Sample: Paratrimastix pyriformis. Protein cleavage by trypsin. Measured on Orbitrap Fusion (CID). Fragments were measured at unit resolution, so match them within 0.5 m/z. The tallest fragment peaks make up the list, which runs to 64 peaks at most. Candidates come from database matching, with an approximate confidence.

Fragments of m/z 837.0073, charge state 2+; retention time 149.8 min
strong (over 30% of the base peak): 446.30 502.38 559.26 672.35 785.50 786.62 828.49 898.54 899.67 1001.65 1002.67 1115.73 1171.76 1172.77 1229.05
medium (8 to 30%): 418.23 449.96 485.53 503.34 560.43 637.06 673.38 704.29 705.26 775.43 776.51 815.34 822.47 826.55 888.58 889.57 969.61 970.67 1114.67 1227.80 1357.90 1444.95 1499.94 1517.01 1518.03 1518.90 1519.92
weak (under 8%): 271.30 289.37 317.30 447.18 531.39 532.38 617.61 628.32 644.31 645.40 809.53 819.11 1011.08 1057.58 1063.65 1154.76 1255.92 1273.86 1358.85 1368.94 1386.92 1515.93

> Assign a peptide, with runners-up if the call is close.
(tmt)-SELILLASDTLIR - 99%

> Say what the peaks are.
502.38 -> y_4+ | 704.29 -> y_6+ +SD | 775.43 -> y_7+ +A | 888.58 -> y_8+ +L | 1001.65 -> y_9+ +L | 1114.67 -> y_10+ +I | 1227.80 -> y_11+ +L | 317.30 -> b_1+ +(tmt)-S | 446.30 -> b_2+ +E | 559.26 -> b_3+ +L | 672.35 -> b_4+ +I | 785.50 -> b_5+ +L | 898.54 -> b_6+ +L | 969.61 -> b_7+ +A | 1171.76 -> b_9+ +SD | 271.30 -> y_2-NH3+ | 418.23 -> a_2+ | 531.39 -> a_3+ | 644.31 -> a_4+ | 828.49 -> prec-H2O++ | 447.18 -> b_2+ isotope | 503.34 -> y_4+ isotope | 560.43 -> b_3+ isotope | 673.38 -> b_4+ isotope | 776.51 -> y_7+ isotope | 970.67 -> b_7+ isotope

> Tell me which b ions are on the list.
b1, b2, b3, b4, b5, b6, b7 and b9.